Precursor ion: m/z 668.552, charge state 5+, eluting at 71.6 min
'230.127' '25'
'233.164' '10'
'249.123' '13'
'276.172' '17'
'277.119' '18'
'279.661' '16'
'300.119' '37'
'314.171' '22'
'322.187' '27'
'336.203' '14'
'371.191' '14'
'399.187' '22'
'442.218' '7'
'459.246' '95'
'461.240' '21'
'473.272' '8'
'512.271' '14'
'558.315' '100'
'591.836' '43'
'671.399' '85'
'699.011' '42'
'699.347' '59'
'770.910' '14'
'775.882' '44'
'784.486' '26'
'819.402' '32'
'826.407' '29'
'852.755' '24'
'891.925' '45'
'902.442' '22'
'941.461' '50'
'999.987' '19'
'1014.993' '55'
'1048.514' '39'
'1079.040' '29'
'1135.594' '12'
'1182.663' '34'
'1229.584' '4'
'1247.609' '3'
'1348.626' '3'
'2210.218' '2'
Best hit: ASEPAGGPRREDIVDTMVFKPSDVLLVHFR
Est. probability: 90%
Could also be: none found
Formula: C148H236N42O44S
Calculated monoisotopic mass: 3337.7241 Da
Explained intensity: 71%
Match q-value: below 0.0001
Observed mass: 3337.724 Da
Order not shown by the fragments: A1-D15, P21-D23, F29-R30
Annotated peaks:
ion	m/z
y2	322.187
y3	459.246
y3 2+	230.127
y4	558.315
y4 2+	279.661
y5	671.399
y5 2+	336.203
y6	784.486
y10	1182.663
y10 2+	591.836
b15 2+	775.882
b16 2+	826.407
b17 2+	891.925
b18 2+	941.461
b19 2+	1014.993
b20 2+	1079.040
b23 3+	819.402
y3-NH3	442.218
internal FK	276.172
internal PSD	300.119
internal PSDV	399.187
internal PSDVL	512.271

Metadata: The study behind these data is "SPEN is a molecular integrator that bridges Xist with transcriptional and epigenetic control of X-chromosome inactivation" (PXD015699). The origin of the sample is Mus musculus. Experimental condition: material: nuclear extract; extract: GFP-trap immunoprecipitate. The enzyme used for digestion was trypsin. The peptide ions were fragmented by HCD; the mass spectrometer was Q Exactive HF-X.